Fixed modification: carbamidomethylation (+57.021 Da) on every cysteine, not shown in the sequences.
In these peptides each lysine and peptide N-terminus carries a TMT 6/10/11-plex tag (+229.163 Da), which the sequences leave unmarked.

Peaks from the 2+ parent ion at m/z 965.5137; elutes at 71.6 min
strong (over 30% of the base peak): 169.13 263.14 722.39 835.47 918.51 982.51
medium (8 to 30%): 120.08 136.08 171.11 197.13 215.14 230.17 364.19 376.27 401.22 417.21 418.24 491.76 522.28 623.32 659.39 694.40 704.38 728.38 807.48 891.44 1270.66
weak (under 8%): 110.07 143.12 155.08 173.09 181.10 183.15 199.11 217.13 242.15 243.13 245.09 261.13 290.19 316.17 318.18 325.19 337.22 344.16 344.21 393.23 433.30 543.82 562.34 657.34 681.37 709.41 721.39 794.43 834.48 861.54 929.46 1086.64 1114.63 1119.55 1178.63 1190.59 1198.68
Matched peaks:
- 263.14: y2 +PF
- 364.19: y3 +T
- 393.23: b1 +Y
- 522.28: b2 +E
- 623.32: b3 +T
- 722.39: b4 +V
- 835.47: b5 +I
- 982.51: b6 +M[Oxidation]
- 1178.63: b8 +PV
- 417.21: y4-18
- 704.38: b4-18
- 918.51: b6-64
- 1114.63: b8-64
- 694.40: a4
- 807.48: a5
- 143.12: int. GI-28
- 155.08: int. AT-18
- 169.13: int. PV-28
- 171.11: int. GI
- 173.09: int. AT
- 181.10: int. TP-18
- 197.13: int. PV
- 199.11: int. TP
- 242.15: int. GIA
- 245.09: int. M[Oxidation]P
- 261.13: int. IM[Oxidation]
- 318.18: int. FGI
- 344.16: int. M[Oxidation]PV
- 401.22: int. PVFG
- 120.08: immonium F
- 136.08: immonium Y
- 230.17: intact tag
Hits: {"YETVIM[Oxidation]PVFGIATPF": 0.99}
Mass error: -1.7 ppm; Explained intensity: 76%; Backbone bonds with an ion: 9 of 14; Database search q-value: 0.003; From protein: FACT complex subunit SPT16 (SUPT16H, Q9Y5B9); Residues: 535-549; Peptide ends: one end was not made by the enzyme

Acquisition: Sample source (organism): Homo sapiens. The sample: strain: A549; material: cells; time: 3 days after transfection; medium: DMEM with 10% fetal calf serum; mixed conditions: siControl and siKMT9alpha knock-down, 4 replicates each. Enzyme: trypsin. Instrument = Q Exactive; fragmentation = HCD.